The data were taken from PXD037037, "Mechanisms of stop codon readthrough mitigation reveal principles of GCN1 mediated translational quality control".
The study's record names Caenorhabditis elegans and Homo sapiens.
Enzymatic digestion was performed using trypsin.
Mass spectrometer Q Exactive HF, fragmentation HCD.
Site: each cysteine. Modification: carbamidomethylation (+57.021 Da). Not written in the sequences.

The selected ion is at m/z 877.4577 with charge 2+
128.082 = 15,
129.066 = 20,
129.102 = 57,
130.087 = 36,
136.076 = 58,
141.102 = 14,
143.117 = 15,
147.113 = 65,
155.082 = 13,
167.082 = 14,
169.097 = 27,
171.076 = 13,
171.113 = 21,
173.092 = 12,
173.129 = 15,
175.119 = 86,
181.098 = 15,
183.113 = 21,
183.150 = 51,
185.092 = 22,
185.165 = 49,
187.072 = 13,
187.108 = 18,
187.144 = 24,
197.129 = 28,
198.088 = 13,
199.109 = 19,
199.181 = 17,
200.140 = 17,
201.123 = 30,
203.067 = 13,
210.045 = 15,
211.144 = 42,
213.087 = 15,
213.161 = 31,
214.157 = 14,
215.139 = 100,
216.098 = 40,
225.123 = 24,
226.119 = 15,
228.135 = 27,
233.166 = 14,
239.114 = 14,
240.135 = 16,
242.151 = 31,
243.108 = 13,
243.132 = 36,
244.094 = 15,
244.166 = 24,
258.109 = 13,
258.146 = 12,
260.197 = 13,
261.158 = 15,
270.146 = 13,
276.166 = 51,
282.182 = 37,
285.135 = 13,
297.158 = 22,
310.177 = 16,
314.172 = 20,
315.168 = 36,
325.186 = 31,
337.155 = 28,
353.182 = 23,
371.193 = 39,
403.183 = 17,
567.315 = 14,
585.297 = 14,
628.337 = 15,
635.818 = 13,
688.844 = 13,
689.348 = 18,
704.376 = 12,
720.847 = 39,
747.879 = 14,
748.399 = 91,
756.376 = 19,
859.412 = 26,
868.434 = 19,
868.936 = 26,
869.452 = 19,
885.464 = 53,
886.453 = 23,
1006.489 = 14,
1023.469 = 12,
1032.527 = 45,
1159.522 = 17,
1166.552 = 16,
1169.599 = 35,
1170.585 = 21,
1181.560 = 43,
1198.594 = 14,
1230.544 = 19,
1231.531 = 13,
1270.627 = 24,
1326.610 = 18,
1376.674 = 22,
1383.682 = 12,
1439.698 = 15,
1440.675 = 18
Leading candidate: EIQLTHFHPFVETR, near certain
PTMs: none; Monoisotopic mass: 1752.8948 Da; Precursor mass error: +3.5 ppm; Bond coverage: 9 of 13; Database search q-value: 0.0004; Precursor neutral mass: 1752.901 Da; Residues the ladder does not order: E1-I2, P9-E12
Peak assignments: 175.119 y_1 +R; 276.166 y_2 +T; 748.399 y_6; 885.464 y_7 +H; 1032.527 y_8 +F; 1169.599 y_9 +H; 585.297 y_9 2+; 1270.627 y_10 +T; 635.818 y_10 2+; 243.132 b_2 +EI; 371.193 b_3 +Q; 869.452 b_7; 747.879 y_12-NH3 2+; 225.123 b_2-H2O; 353.182 b_3-H2O; 567.315 b_5-H2O; 704.376 b_6-H2O; 215.139 a_2; 868.936 precursor-NH3 2+